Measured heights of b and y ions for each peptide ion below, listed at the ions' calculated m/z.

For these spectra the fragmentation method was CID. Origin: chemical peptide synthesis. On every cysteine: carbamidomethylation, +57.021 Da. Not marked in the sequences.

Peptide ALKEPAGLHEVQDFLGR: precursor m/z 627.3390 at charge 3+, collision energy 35
185.1284 1 b2
232.1404 1 y2
270.1630 1 b5 2+
304.1635 1 y5 2+
313.2234 3 b3
334.1923 1 b7 2+
345.2245 1 y3
368.1928 1 y6 2+
390.7343 1 b8 2+
417.7271 1 y7 2+
442.2660 16 b4
459.2638 6 b9 2+
482.2484 1 y8 2+
492.2929 10 y4
523.7851 8 b10 2+
539.3188 1 b5
550.7778 10 y9 2+
573.3193 6 b11 2+
607.3198 8 y5
610.3559 3 b6
635.8306 2 y11 2+
637.3486 1 b12 2+
667.3774 1 b7
671.3491 2 y12 2+
694.8621 9 b13 2+
719.8755 100 y13 2+
735.3784 9 y6
768.3963 1 b14 2+
780.4614 4 b8
784.3968 23 y14 2+
824.9383 2 b15 2+
834.4468 11 y7
848.4443 38 y15 2+
853.4490 1 b16 2+
904.9863 1 y16 2+
917.5203 1 b9
963.4894 10 y8
1046.5629 1 b10
1100.5483 3 y9
1145.6313 1 b11
1213.6324 1 y10
1270.6538 1 y11
1273.6899 1 b12
1341.6909 1 y12
1535.7853 1 b14

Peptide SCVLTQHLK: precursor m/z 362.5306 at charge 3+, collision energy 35
147.1128 2 y1
199.1315 1 y3 2+
248.0699 20 b2
260.1969 2 y2
263.1608 1 y4 2+
313.6847 5 y5 2+
347.1384 7 b3
370.2267 10 y6 2+
397.2558 3 y3
413.6974 2 b7 2+
419.7609 100 y7 2+
460.2224 2 b4
470.2395 1 b8 2+
499.7762 8 y8 2+
525.3143 3 y4
561.2701 1 b5
626.3621 12 y5
689.3287 1 b6
739.4461 2 y6
826.3876 1 b7

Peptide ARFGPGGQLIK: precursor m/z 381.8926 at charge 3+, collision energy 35
147.1128 25 y1
187.1441 3 y3 2+
188.1106 1 b3 2+
216.6213 7 b4 2+
228.1455 13 b2
251.1734 23 y4 2+
260.1969 30 y2
265.1477 92 b5 2+
279.6841 30 y5 2+
293.6584 75 b6 2+
308.1949 8 y6 2+
322.1692 28 b7 2+
356.7213 79 y7 2+
373.2809 69 y3
385.2320 1 y8 2+
386.1985 4 b8 2+
432.2354 100 b4
442.7405 49 b9 2+
458.7662 33 y9 2+
499.2825 40 b10 2+
501.3395 21 y4
529.2881 2 b5
536.8167 8 y10 2+
558.3610 44 y5
586.3096 21 b6
615.3824 96 y6
643.3311 6 b7
712.4352 4 y7
769.4567 1 y8
771.3896 4 b8
884.4737 3 b9

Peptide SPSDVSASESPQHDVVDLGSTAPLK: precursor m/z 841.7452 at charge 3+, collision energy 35
260.1969 1 y2
265.1708 1 y5 2+
272.1241 3 b3
308.6869 1 y6 2+
337.1976 1 y7 2+
357.2496 30 y3
387.1510 31 b4
428.2867 14 y4
451.2531 4 y9 2+
486.2195 51 b5
500.7873 2 y10 2+
529.3344 10 y5
550.3215 1 y11 2+
573.2515 16 b6
616.3665 30 y6
644.2886 18 b7
655.2864 10 b13 2+
673.3879 100 y7
676.3644 31 y13 2+
712.7999 28 b14 2+
762.3340 66 b15 2+
786.4720 67 y8
832.4361 55 y16 2+
860.3632 34 b9
901.4989 83 y9
947.3953 18 b10
1000.5673 83 y10
1099.6357 25 y11
1132.5193 1 b23 2+
1172.5066 10 b12
1214.6627 26 y12
1218.5980 2 y24 2+
1309.5656 1 b13
1351.7216 12 y13
1424.5924 1 b14
1479.7802 1 y14
1523.6609 4 b15
1576.8330 4 y15
1622.7292 1 b16
1663.8650 3 y16
1737.7562 1 b17
1792.9076 1 y17
1850.8403 1 b18
1879.9396 1 y18

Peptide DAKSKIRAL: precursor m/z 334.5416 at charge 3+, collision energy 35
132.1019 4 y1
158.0868 1 b3 2+
180.1237 1 y3 2+
187.0713 13 b2
203.1390 3 y2
236.6657 29 y4 2+
265.6503 4 b5 2+
300.7132 3 y5 2+
315.1663 4 b3
322.1923 3 b6 2+
344.2292 32 y6 2+
359.2401 26 y3
400.2429 9 b7 2+
402.1983 4 b4
408.2767 100 y7 2+
435.7614 25 b8 2+
443.7953 46 y8 2+
472.3242 37 y4
530.2933 8 b5
600.4191 2 y5
687.4512 4 y6

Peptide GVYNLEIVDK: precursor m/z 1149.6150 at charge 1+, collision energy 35
361.2082 4 y3
434.2034 2 b4
474.2922 78 y4
547.2875 34 b5
603.3348 44 y5
676.3301 54 b6
716.4189 37 y6
789.4141 100 b7
830.4618 31 y7
888.4825 69 b8
993.5251 40 y8
1003.5095 43 b9
1092.5935 9 y9

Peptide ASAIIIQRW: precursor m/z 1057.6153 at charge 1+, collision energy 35
343.1976 16 b4
361.1983 4 y2
456.2816 38 b5
489.2568 4 y3
569.3657 14 b6
602.3409 7 y4
697.4243 7 b7
715.4250 9 y5
828.5090 5 y6
853.5254 100 b8
899.5461 9 y7
986.5782 3 y8

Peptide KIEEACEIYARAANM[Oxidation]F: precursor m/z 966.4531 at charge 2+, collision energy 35
313.1216 2 y2
371.2289 6 b3
427.1646 7 y3
480.2238 5 y8 2+
487.2366 1 b8 2+
498.2017 3 y4
500.2715 5 b4
569.2388 3 y5
571.3086 8 b5
601.2872 2 y10 2+
604.2868 5 b10 2+
681.3025 2 y11 2+
682.3373 7 b11 2+
717.8559 4 b12 2+
725.3399 25 y6
731.3392 11 b6
753.3745 16 b13 2+
781.3423 4 y13 2+
796.3770 37 y7
810.3959 27 b14 2+
845.8636 2 y14 2+
860.3818 21 b7
883.9136 100 b15 2+
902.4056 29 y15 2+
959.4404 25 y8
973.4659 8 b8
1072.5244 23 y9
1136.5293 24 b9
1201.5670 16 y10
1207.5664 14 b10
1361.5977 26 y11
1363.6675 16 b11
1432.6348 15 y12
1434.7046 11 b12
1505.7417 18 b13
1561.6774 13 y13
1619.7847 4 b14
1690.7200 14 y14
1803.8041 4 y15

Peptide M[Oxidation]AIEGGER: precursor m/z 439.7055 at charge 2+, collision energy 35
175.1190 13 y1
219.0798 41 b2
274.1272 1 y5 2+
304.1616 10 y2
332.1638 59 b3
361.1830 15 y3
366.1878 4 y7 2+
418.2045 49 y4
461.2065 15 b4
518.2279 4 b5
547.2471 100 y5
575.2494 4 b6
660.3311 61 y6
704.2920 6 b7
731.3682 10 y7

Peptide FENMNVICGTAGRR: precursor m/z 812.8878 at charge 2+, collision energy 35
277.1183 7 b2
331.2201 1 y2
388.2415 1 y3
389.1928 1 y7 2+
391.1612 11 b3
459.2786 5 y4
495.2691 5 y9 2+
522.2017 2 b4
552.2905 5 y10 2+
560.3263 3 y5
617.3478 10 y6
617.8108 10 y11 2+
636.2446 5 b5
674.8323 100 y12 2+
735.3130 13 b6
739.3536 5 y13 2+
777.3784 11 y7
848.3971 6 b7
890.4625 6 y8
989.5309 2 y9
1008.4277 2 b8
1103.5739 1 y10
1166.4969 1 b10
1234.6144 1 y11
1237.5341 1 b11
1294.5554 1 b12
1348.6572 1 y12
1450.6566 15 b13
1477.6998 1 y13

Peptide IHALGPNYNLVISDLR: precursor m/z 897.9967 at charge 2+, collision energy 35
251.1503 3 b2
288.2030 19 y2
322.1874 36 b3
403.2299 2 y3
433.7296 1 b8 2+
435.2714 16 b4
465.2744 1 y8 2+
490.2620 13 y4
492.2929 23 b5
547.2931 1 b10 2+
589.3456 1 b6
596.8273 1 b11 2+
603.3461 18 y5
652.3539 3 y11 2+
653.3693 1 b12 2+
680.8646 8 y12 2+
702.4145 13 y6
703.3886 7 b7
737.4066 2 y13 2+
754.3988 1 b14 2+
772.9252 17 y14 2+
815.4985 8 y7
841.4547 31 y15 2+
866.4519 8 b8
929.5414 14 y8
980.4948 5 b9
1092.6047 10 y9
1093.5789 13 b10
1192.6473 17 b11
1206.6477 4 y10
1303.7004 76 y11
1305.7313 17 b12
1360.7219 100 y12
1392.7634 1 b13
1473.8060 42 y13
1507.7904 23 b14
1544.8431 60 y14
1620.8744 2 b15
1681.9020 1 y15